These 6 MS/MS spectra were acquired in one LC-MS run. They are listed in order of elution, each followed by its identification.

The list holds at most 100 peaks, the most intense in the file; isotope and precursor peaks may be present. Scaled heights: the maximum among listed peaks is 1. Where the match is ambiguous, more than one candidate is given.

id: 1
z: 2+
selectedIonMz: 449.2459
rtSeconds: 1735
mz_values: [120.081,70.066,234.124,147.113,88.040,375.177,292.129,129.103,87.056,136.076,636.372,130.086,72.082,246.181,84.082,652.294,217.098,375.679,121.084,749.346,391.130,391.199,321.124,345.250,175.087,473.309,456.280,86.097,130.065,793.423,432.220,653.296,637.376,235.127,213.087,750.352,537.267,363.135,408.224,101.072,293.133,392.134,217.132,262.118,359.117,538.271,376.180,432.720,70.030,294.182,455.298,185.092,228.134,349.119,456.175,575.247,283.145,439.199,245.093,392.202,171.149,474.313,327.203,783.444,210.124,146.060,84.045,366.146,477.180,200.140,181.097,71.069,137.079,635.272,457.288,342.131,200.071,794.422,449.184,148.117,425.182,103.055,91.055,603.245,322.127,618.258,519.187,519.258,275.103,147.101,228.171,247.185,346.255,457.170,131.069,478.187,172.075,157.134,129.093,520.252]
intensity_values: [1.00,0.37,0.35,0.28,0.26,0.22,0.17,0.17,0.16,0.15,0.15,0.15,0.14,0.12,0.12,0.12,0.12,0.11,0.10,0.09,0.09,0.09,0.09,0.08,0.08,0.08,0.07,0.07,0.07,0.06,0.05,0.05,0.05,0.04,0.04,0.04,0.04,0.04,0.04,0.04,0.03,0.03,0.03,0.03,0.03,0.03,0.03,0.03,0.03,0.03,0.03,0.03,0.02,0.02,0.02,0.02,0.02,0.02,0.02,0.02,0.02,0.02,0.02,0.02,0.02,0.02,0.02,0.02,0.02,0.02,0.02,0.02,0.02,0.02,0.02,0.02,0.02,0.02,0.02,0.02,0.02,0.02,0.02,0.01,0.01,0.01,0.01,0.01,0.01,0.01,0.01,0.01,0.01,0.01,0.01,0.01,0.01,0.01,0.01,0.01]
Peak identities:
y1 +K	147.113
y2 +V	246.181
y3 +V	345.250
y4 +Q	473.309
y5 +Y	636.372
y6 +F	783.444
b2 +NF	262.118
b3 +Y	425.182
y1-H2O	129.103
y1-NH3	130.086
y2-H2O	228.171
y4-H2O	455.298
y4-NH3	456.280
b2-NH3	245.093
a1	87.056
a2	234.124
internal-QV-CO	200.140
internal-QV	228.134
internal-YQ	292.129
internal-QVV	327.203
internal-YQV	391.199
internal-FYQ	439.199
internal-FYQV	538.271
imm(V)	72.082
imm(Q-NH3)	84.045
imm(K-NH3)	84.082
imm(Q)	101.072
imm(F)	120.081
imm(Y)	136.076
imm(F) 13C	121.084
imm(Y) 13C	137.079
y1 13C	148.117
a2 13C	235.127
y2 13C	247.185
internal-YQ 13C	293.133
y3 13C	346.255
internal-YQV 13C	392.202
y4-NH3 13C	457.288
y4 13C	474.313
y5 13C	637.376
Peptide: NFYQVVK
Estimated confidence: 0.99
Formula: C43H64N10O11 | Bonds covered: 6 of 6 | Residues whose order the peaks leave open: none

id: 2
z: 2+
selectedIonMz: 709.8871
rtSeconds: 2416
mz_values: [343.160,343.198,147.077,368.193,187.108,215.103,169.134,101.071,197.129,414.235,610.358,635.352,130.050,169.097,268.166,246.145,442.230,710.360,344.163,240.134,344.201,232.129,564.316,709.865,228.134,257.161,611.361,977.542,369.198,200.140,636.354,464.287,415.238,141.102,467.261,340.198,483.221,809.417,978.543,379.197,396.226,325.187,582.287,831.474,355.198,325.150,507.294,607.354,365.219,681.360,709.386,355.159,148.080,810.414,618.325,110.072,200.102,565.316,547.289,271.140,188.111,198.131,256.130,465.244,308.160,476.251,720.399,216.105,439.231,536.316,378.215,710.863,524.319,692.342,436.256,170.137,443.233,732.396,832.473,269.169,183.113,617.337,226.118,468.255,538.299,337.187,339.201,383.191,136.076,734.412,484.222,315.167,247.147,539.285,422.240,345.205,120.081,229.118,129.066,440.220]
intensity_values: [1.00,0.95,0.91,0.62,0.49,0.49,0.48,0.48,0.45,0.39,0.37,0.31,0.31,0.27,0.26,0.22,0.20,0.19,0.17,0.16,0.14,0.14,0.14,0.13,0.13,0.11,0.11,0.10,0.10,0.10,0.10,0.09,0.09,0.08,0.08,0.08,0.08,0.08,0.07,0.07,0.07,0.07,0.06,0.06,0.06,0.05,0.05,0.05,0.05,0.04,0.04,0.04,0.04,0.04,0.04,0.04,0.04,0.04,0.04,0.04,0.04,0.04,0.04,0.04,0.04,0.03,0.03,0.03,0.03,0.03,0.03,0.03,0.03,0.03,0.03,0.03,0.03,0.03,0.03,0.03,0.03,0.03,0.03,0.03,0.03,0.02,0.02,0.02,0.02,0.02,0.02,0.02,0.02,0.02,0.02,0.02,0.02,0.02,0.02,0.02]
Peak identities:
y1 +Q	147.077
y2 +V	246.145
y3 +P	343.198
y4 +A	414.235
y6 +PV	610.358
y10	977.542
b2 +DV	215.103
b3 +Q	343.160
b4 +V	442.230
b5 +P	539.285
b7 +AA	681.360
b8 +Q	809.417
y1-H2O	129.066
y1-NH3	130.050
y2-H2O	228.134
y2-NH3	229.118
y3-H2O	325.187
y4-H2O	396.226
b3-H2O	325.150
a2	187.108
a3	315.167
internal-PA-CO	141.102
internal-PA	169.097
internal-VP-CO	169.134
internal-VP	197.129
internal-AQ	200.102
internal-QP	226.118
internal-PAA	240.134
internal-VPA	268.166
internal-AAQ	271.140
internal-VPAA	339.201
internal-PVAP	365.219
internal-PAAQ	368.193
internal-PVAPV	464.287
internal-PAAQP	465.244
internal-PAAQPV	564.316
imm(Q)	101.071
y1 13C	148.080
internal-VP-CO 13C	170.137
a2 13C	188.111
internal-VP 13C	198.131
b2 13C	216.105
y2 13C	247.147
internal-VPA 13C	269.169
b3 13C	344.163
y3 13C	344.201
y3 13C2	345.205
internal-PAAQ 13C	369.198
y4 13C	415.238
b4 13C	443.233
internal-PAAQPV 13C	565.316
y6 13C	611.361
b8 13C	810.414
y10 13C	978.543
Peptide: DVQVPAAQPVAPVQ
Estimated confidence: 0.99
Formula: C63H103N17O20 | Bonds covered: 10 of 13 | Residues whose order the peaks leave open: D1-V2, P9-V10

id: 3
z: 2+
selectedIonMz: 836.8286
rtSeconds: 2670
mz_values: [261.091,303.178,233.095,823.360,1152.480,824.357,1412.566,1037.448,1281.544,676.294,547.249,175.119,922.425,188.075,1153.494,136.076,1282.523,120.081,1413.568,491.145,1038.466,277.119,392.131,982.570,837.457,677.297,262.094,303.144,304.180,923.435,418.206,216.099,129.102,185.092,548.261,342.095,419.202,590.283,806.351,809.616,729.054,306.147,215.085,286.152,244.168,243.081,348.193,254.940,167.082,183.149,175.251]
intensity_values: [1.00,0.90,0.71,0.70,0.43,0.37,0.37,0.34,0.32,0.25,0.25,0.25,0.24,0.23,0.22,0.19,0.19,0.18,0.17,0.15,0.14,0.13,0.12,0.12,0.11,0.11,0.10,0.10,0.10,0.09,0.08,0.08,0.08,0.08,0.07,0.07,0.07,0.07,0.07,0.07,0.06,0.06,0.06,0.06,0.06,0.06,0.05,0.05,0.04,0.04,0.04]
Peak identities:
y1 +R	175.119
y2 +Q	303.178
y3 +D	418.206
y4 +E	547.249
y5 +E	676.294
y6 +F	823.360
y7 +V	922.425
y8 +D	1037.448
y9 +D	1152.480
y11 +ME	1412.566
b2 +ME	261.091
b3 +M	392.131
y2-NH3	286.152
b2-H2O	243.081
a2	233.095
internal-FE	277.119
internal-MEDD	491.145
imm(F)	120.081
b2 13C	262.094
y2 13C	304.180
y5 13C	677.297
y6 13C	824.357
y7 13C	923.435
y11 13C	1413.568
Peptide: MEMEDDVFEEDQR
Estimated confidence: 0.99
Formula: C67H101N17O29S2 | Bonds covered: 11 of 12 | Residues whose order the peaks leave open: M1-E2

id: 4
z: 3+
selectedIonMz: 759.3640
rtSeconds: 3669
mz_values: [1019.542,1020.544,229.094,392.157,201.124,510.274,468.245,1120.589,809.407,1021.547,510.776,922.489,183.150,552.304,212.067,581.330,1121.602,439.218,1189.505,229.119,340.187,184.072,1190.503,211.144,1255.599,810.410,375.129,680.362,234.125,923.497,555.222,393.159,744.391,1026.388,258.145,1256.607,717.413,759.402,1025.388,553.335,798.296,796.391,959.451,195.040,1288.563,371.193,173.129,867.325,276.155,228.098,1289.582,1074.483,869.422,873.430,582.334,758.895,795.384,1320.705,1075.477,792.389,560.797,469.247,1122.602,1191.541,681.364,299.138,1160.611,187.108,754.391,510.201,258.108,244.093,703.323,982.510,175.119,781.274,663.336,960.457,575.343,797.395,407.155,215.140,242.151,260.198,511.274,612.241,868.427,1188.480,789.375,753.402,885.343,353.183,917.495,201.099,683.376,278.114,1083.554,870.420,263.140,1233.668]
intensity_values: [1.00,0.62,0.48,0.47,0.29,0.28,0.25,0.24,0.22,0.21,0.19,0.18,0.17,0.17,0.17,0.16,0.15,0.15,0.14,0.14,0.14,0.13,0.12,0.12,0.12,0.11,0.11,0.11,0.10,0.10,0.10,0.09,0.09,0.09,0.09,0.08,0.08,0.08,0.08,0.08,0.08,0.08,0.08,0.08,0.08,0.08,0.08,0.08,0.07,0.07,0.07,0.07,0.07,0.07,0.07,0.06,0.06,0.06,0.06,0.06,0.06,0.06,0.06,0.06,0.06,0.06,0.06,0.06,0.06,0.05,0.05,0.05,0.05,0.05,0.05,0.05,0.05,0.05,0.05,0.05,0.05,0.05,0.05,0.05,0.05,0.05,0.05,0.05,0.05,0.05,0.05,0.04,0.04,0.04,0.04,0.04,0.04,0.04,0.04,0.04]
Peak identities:
y2 +EK	276.155
y3 +Y	439.218
y4 +L	552.304
y5 +Q	680.362
y6 +E	809.407
y7 +L	922.489
y8 +P	1019.542
y8^2	510.274
y9 +T	1120.589
y9^2	560.797
y10 +L	1233.668
y11 +S	1320.705
b2 +NN	229.094
b3 +Y	392.157
b4 +Y	555.222
b5 +G	612.241
b7 +GE	798.296
b8 +S	885.343
y2-H2O	258.145
y5-NH3	663.336
b2-NH3	212.067
b3-NH3	375.129
b7-NH3	781.274
b8-H2O	867.325
b10-H2O	1025.388
b10-NH3	1026.388
a2	201.099
internal-SL-CO	173.129
internal-PL-CO	183.150
internal-SL	201.124
internal-PL	211.144
internal-LT	215.140
internal-QL	242.151
internal-GGE	244.093
internal-EQ	258.108
internal-NY	278.114
internal-PLE	340.187
internal-LEQ-H2O	353.183
internal-LEQ	371.193
internal-YGGE	407.155
internal-PLEQ	468.245
internal-PLEQL	581.330
internal-PLEQLY	744.391
b3 13C	393.159
internal-PLEQ 13C	469.247
y8^2 13C	510.776
y8^2 13C2	511.274
internal-PLEQL 13C	582.334
y5 13C	681.364
y6 13C	810.410
y7 13C	923.497
y8 13C	1020.544
y8 13C2	1021.547
y9 13C	1121.602
y9 13C2	1122.602
Peptide: NNYYGGESASLTPLEQLYEK
Estimated confidence: 0.99
Formula: C101H150N24O36 | Bonds covered: 16 of 19 | Residues whose order the peaks leave open: G6-E7, E19-K20

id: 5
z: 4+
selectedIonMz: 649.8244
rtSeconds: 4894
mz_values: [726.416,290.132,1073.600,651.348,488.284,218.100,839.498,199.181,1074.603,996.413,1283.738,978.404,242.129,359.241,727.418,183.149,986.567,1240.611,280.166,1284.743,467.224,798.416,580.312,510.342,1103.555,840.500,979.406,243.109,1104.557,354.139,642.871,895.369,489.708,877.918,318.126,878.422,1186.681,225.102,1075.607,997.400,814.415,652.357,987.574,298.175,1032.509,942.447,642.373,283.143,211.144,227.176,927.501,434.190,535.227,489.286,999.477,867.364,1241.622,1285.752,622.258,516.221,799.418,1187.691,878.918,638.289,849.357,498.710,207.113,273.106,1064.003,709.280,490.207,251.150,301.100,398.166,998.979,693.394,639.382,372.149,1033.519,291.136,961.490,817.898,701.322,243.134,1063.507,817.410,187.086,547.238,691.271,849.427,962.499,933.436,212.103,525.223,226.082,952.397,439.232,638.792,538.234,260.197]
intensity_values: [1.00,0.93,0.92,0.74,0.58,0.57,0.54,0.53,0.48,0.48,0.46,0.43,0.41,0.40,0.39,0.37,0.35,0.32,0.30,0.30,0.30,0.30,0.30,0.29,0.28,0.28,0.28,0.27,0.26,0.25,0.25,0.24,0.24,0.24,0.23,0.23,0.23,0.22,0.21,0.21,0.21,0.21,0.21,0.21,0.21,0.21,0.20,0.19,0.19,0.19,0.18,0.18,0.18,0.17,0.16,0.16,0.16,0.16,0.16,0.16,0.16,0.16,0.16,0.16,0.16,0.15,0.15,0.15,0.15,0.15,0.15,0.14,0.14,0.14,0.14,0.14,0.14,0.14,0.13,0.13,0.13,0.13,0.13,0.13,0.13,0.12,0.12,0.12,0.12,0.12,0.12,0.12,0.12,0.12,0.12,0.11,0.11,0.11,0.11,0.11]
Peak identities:
y2 +LK	260.197
y4 +HL	510.342
y5 +E	639.382
y6 +S	726.416
y7 +I	839.498
y8 +F	986.567
y9 +S	1073.600
y10 +L	1186.681
y11 +P	1283.738
y11^2	642.373
b2 +WM	318.126
a2	290.132
internal-PLS-H2O	280.166
internal-PLS	298.175
internal-SEH	354.139
internal-PNAD	398.166
internal-ISEH	467.224
internal-PNADH	535.227
internal-PNADHS	622.258
a2 13C	291.136
y11^2 13C	642.871
y6 13C	727.418
y7 13C	840.500
y8 13C	987.574
y9 13C	1074.603
y9 13C2	1075.607
y10 13C	1187.691
y11 13C	1284.743
y11 13C2	1285.752
Peptide: WMPNADHSSWTPLSFISEHLLK
Estimated confidence: 0.99
Formula: C120H174N30O33S | Bonds covered: 10 of 21 | Residues whose order the peaks leave open: W1-M2, P3-T11, H19-L20, L21-K22

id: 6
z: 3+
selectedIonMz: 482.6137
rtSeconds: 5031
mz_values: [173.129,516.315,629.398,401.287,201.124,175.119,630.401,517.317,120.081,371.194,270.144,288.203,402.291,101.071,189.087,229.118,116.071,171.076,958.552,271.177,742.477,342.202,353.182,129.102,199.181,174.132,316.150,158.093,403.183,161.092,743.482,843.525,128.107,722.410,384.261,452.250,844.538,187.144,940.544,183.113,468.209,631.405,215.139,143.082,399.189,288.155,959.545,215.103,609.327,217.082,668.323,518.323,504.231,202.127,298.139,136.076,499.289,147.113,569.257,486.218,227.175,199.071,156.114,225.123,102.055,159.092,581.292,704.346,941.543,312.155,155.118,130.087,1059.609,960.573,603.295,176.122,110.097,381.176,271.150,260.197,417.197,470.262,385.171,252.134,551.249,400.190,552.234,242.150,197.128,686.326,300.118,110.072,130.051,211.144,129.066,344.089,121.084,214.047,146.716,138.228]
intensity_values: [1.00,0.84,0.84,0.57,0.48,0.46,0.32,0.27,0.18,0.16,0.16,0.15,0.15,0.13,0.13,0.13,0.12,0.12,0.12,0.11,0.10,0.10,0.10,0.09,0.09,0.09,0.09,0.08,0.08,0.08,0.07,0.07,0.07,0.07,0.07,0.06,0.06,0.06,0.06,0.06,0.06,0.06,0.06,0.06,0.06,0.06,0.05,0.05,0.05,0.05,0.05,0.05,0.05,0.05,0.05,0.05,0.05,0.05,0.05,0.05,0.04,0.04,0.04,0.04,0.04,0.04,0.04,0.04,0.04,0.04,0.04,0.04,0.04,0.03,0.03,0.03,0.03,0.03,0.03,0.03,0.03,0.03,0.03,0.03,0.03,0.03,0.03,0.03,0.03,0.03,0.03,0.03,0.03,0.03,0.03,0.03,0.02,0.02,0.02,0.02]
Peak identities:
y1 +R	175.119
y2 +L	288.203
y3 +L	401.287
y4 +D	516.315
y5 +L	629.398
y6 +L	742.477
y7 +T	843.525
y8 +D	958.552
b2 +TV	201.124
b3 +S	288.155
b6 +TVD	603.295
b7 +T	704.346
y1-NH3	158.093
y2-NH3	271.177
y3-NH3	384.261
y4-NH3	499.289
y8-H2O	940.544
b2-H2O	183.113
b3-H2O	270.144
b4-H2O	371.194
b5-H2O	470.262
a2	173.129
internal-ST-CO	161.092
internal-ST-H2O	171.076
internal-TL-CO	187.144
internal-ST	189.087
internal-TL-H2O	197.128
internal-DT-H2O	199.071
internal-LL-CO	199.181
internal-VD	215.103
internal-TL	215.139
internal-DT	217.082
internal-LL	227.175
internal-LD	229.118
internal-TVD-H2O	298.139
internal-TVD	316.150
internal-LLD	342.202
internal-STVD	403.183
internal-TVDT	417.197
a2 13C	174.132
y1 13C	176.122
b2 13C	202.127
b3-H2O 13C	271.150
y3 13C	402.291
y4 13C	517.317
y4 13C2	518.323
y5 13C	630.401
y5 13C2	631.405
y6 13C	743.482
y8-H2O 13C	941.543
Peptide: TVSTVDTLLDLLR
Estimated confidence: 0.99
Formula: C63H112N16O22 | Bonds covered: 10 of 12 | Residues whose order the peaks leave open: T1-V2, T4-V5

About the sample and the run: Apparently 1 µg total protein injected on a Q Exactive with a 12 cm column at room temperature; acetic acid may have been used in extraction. The proteins underwent trypsin digestion. Fragmentation by HCD.